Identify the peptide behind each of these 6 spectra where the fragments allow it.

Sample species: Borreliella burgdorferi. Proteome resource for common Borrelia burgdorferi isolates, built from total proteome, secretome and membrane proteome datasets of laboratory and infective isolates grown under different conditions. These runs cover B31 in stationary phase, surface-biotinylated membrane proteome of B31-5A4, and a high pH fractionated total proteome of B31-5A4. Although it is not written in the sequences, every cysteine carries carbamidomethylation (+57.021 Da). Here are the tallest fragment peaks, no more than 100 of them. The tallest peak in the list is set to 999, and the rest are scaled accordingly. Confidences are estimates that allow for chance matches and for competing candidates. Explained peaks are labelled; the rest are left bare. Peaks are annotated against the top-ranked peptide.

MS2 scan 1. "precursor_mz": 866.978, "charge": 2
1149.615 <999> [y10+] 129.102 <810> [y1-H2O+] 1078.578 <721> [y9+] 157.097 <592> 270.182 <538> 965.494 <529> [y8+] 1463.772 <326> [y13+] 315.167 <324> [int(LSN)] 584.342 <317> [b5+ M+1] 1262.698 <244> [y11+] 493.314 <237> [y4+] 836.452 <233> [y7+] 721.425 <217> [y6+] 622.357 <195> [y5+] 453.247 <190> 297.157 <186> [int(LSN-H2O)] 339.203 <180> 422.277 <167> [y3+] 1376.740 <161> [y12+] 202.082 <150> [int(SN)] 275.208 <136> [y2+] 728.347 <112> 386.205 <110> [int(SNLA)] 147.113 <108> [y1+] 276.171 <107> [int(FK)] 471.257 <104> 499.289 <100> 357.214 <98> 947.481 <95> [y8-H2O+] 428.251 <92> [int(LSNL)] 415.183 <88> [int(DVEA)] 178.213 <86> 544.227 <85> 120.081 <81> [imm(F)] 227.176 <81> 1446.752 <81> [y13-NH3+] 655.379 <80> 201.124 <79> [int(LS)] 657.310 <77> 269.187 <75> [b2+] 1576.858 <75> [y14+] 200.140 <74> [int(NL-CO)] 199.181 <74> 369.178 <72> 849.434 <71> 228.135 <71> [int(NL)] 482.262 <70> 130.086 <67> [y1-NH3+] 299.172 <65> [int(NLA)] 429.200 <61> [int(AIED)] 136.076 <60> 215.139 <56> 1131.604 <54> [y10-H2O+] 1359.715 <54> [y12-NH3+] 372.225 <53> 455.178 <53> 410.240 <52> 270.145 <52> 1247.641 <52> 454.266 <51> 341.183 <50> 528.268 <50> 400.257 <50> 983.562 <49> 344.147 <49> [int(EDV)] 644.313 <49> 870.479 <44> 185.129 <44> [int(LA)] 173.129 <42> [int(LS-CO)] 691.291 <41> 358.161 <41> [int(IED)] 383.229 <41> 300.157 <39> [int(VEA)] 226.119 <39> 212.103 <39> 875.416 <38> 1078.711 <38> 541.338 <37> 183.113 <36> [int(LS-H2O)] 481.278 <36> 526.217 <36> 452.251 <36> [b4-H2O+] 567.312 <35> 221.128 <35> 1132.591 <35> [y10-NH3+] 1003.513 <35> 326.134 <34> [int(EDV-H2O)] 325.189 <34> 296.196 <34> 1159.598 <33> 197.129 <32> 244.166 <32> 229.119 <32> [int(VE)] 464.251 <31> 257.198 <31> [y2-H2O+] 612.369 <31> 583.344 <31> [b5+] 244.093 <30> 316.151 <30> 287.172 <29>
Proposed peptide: [+42.0106]-ILSNLAIEDVEAFKK with an M+1 precursor
Match confidence: 99%
Other possibilities: none close
Chemical formula: C79H130N18O25
Bonds covered: 14 of 14
Measured neutral mass: 1731.941 Da (M+1 peak)

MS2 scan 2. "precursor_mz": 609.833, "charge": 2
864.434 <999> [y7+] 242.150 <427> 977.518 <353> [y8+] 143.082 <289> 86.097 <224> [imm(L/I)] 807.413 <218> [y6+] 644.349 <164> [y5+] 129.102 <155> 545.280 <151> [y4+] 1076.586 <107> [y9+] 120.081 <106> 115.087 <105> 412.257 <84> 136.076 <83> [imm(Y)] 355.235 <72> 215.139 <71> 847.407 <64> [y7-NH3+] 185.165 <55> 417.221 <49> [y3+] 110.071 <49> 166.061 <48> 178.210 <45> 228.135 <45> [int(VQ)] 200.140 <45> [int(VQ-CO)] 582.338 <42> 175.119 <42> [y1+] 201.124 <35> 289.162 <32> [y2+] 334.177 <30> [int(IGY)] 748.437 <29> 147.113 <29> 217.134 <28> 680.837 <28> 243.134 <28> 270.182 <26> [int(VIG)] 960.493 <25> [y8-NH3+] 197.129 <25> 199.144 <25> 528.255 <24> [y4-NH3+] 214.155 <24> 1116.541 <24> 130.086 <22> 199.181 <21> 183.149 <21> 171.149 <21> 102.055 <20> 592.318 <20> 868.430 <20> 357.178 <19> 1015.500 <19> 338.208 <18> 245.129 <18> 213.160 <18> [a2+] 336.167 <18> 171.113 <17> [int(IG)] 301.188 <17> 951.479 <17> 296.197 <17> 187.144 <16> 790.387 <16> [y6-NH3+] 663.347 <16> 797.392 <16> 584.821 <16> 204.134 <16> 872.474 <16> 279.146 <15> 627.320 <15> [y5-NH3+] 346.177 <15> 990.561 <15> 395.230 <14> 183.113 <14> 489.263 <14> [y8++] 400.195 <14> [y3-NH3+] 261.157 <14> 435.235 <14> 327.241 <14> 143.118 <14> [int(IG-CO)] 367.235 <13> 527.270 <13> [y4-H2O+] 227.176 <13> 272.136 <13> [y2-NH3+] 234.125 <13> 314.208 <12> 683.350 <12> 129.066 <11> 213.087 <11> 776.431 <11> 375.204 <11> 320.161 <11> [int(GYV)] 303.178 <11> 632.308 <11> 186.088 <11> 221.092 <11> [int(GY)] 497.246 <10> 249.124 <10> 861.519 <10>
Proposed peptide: [+42.0106]-VVIGYVQQNR with an M+1 precursor
Match confidence: 90%
Other possibilities: none close
Chemical formula: C54H88N16O16
Bonds covered: 9 of 9
Measured neutral mass: 1217.651 Da (M+1 peak)

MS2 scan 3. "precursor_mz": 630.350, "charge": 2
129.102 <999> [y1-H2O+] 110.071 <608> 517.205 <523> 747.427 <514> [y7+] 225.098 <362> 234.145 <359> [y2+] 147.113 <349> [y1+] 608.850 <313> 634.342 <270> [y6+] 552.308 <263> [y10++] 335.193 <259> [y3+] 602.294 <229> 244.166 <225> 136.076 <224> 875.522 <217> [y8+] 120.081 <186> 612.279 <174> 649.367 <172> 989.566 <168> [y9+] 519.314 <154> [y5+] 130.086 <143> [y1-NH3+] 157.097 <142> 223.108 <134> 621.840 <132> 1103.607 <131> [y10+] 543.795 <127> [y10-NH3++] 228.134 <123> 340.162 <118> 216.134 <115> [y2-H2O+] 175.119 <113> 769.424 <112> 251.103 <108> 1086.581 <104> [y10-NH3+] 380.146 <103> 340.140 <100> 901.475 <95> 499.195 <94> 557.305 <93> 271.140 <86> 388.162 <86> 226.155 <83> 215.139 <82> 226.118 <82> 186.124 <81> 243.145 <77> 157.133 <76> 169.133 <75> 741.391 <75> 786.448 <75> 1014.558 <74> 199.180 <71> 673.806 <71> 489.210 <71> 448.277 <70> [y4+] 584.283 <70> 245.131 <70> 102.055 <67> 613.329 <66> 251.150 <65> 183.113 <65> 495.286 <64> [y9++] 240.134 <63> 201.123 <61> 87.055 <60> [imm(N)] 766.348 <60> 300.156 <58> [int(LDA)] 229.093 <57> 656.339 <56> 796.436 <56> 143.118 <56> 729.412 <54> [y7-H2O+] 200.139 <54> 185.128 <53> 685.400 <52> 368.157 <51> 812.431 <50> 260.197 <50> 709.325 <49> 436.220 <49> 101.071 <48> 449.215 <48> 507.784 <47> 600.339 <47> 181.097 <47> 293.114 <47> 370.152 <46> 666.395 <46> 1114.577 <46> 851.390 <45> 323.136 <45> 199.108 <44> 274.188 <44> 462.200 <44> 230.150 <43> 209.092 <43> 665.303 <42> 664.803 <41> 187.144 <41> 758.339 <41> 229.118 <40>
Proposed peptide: [+42.0106]-INNKLDALTSK with an M+1 precursor
Match confidence: 85%
Other possibilities: [+42.0106]-IN[+0.9840]NKLDALTSK - 5%
Deamidation and a 13C precursor both add about 1 Da.
Chemical formula: C54H95N15O19
Bonds covered: 10 of 10
Measured neutral mass: 1258.685 Da (M+1 peak)

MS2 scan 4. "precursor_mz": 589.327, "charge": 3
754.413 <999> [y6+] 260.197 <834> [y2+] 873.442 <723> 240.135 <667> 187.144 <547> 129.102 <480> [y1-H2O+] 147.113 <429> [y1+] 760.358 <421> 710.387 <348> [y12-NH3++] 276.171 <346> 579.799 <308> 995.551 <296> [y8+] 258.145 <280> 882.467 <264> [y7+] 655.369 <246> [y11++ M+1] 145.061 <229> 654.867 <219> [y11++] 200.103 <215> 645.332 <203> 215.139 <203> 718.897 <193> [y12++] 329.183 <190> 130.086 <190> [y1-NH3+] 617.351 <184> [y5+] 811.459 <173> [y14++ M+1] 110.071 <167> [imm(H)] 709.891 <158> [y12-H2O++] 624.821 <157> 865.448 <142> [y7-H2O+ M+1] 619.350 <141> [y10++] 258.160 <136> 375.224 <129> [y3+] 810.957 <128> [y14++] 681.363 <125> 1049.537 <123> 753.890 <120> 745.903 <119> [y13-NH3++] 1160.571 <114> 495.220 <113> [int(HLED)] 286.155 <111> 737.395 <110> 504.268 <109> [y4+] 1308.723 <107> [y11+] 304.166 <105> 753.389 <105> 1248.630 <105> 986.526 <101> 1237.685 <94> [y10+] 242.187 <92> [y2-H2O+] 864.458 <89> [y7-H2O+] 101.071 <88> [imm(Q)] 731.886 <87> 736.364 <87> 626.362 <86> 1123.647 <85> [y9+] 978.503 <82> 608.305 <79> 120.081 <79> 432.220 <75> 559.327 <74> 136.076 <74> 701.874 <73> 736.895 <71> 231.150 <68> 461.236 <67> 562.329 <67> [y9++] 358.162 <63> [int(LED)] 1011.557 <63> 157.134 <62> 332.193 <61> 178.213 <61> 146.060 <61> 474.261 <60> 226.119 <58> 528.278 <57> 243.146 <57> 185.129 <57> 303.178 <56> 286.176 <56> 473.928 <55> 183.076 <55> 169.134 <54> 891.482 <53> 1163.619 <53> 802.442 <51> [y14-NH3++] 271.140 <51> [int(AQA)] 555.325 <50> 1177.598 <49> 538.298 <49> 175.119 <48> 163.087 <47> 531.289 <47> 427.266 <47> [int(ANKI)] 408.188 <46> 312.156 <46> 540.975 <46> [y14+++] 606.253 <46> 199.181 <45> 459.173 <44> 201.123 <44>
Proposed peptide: [+42.0106]-TLAQANKIQHLEDLK with an M+2 precursor
Match confidence: 98%
Other possibilities: none close
Chemical formula: C77H130N22O25
Bonds covered: 13 of 14
Measured neutral mass: 1764.959 Da (M+2 peak)

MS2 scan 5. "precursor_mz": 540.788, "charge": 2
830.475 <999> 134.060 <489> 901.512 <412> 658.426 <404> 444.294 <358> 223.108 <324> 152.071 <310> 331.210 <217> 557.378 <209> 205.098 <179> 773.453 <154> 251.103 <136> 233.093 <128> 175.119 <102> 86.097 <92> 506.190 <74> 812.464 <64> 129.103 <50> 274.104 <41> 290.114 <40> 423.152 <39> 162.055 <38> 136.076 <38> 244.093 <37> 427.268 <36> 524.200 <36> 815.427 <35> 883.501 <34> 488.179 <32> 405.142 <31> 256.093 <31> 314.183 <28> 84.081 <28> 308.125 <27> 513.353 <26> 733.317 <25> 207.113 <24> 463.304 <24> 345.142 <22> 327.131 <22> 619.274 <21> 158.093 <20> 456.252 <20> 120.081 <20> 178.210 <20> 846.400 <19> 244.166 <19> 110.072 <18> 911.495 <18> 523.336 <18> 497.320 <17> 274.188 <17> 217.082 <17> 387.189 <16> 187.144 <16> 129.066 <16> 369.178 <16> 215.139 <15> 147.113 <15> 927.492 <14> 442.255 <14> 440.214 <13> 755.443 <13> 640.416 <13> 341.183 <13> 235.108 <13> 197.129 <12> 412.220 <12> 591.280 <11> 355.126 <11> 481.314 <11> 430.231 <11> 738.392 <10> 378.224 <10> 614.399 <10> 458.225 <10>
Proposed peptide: no confident match
Measured neutral mass: 1079.561 Da

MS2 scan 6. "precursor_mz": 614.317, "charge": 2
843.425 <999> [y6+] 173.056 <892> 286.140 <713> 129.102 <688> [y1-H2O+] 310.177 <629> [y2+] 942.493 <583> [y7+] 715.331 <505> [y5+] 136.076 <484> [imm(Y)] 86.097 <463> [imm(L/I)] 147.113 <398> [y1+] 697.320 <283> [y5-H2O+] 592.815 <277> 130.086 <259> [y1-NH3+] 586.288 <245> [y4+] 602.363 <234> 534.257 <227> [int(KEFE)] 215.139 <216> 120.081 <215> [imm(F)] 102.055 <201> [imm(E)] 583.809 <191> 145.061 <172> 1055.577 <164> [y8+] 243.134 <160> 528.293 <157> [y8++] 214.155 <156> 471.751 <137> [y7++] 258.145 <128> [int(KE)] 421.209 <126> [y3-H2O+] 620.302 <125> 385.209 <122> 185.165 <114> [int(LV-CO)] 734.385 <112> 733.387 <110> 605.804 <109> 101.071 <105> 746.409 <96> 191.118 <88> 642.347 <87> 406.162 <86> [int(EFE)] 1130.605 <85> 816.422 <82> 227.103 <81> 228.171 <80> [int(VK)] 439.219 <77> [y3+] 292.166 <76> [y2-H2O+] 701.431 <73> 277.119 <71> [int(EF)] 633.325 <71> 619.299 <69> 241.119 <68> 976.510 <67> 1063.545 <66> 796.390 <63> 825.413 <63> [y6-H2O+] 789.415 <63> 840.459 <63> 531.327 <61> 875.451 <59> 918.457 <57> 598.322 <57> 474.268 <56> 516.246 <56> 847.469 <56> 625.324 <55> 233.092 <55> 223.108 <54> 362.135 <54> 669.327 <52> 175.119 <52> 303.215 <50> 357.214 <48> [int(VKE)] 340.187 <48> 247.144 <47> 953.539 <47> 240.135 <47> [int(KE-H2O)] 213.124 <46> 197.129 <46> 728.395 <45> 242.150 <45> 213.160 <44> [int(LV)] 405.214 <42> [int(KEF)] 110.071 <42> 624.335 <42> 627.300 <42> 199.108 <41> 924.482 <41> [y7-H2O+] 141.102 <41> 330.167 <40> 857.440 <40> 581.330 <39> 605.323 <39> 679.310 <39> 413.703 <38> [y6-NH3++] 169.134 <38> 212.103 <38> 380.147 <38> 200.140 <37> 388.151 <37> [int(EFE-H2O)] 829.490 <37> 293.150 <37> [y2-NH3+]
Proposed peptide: [+42.0106]-ELVKEFEYK with an M+1 precursor
Match confidence: 90%
Other possibilities: none close
Chemical formula: C58H87N11O18
Bonds covered: 8 of 8
Measured neutral mass: 1226.619 Da (M+1 peak)